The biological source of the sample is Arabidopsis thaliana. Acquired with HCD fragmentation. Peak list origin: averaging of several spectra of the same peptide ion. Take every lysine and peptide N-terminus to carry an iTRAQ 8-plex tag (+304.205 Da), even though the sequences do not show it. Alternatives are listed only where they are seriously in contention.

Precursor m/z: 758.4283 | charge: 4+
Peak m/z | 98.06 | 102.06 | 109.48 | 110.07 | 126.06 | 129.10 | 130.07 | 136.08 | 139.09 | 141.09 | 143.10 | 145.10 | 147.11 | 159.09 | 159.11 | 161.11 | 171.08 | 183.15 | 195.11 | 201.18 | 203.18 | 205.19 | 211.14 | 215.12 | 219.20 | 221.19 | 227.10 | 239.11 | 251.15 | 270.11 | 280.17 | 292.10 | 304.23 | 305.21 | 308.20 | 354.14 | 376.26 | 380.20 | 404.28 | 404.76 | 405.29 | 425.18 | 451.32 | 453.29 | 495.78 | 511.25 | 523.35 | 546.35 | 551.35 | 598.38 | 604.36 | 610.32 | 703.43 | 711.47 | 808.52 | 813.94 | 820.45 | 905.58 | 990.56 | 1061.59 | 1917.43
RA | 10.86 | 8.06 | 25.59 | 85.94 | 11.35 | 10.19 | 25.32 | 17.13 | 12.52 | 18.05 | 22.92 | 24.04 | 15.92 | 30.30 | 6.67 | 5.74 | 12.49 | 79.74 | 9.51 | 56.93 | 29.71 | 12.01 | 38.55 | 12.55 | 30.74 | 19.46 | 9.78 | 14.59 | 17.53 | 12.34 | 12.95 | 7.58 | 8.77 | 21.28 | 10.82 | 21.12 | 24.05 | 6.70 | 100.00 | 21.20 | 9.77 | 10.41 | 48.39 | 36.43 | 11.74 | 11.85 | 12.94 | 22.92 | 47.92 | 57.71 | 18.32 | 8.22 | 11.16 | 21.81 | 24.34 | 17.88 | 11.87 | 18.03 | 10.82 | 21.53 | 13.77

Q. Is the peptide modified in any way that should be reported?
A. No, none.

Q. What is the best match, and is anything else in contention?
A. VFPDGLGAVIHTDAWELPPLFK (high)

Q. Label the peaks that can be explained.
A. Imm-E at 102.06 | Imm-H at 110.07 | Imm-W at 159.09 | int. LP-CO at 183.15 | int. PP at 195.11 | int. LP at 211.14 | int. HT at 239.11 | int. IH at 251.15 | int. PDG at 270.11 | tag ion at 305.21 | int. LPP at 308.20 | int. HTD at 354.14 | b1 at 404.28 | y4²⁺ at 404.76 | b1+i at 405.29 | int. HTDA at 425.18 | y1 at 451.32 | y5²⁺ at 453.29 | int. PDGLGA at 511.25 | a2 at 523.35 | b2 at 551.35 | y2 at 598.38 | y3 at 711.47 | y4 at 808.52 | b13²⁺ at 813.94 | b5 at 820.45 | y5 at 905.58 | b7 at 990.56 | b8 at 1061.59

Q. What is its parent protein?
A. Phosphoribosylformylglycinamidine cyclo-ligase, chloroplastic (PUR5, Q05728), residues 307 to 328.

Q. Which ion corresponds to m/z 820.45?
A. m/z 820.45 is due to b5, that is, the first 5 residues (VFPDG), charge 1+.

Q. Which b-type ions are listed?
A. b1, b2, b5, b7, b8 and b13.